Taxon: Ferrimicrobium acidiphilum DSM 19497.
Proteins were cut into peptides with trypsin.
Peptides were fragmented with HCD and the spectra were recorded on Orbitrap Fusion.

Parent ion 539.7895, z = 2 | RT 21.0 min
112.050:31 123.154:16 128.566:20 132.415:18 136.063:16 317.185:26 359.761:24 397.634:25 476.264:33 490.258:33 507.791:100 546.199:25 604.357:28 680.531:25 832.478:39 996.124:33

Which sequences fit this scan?
VM(ox)VEKPFGR
Chance of being right: 99%
Other possibilities: none

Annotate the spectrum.
476.26 y4, 490.26 y8^2+, 507.79 precursor-CH4SO^2+, 604.36 y5, 832.48 y7

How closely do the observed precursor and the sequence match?
The theoretical m/z is 539.7893, which gives an error of +0.3 ppm.

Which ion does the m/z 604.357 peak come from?
That peak, m/z 604.357, is y5: the last 5 residues (KPFGR), charge 1+.

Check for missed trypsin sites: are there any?
Missed sites: 0.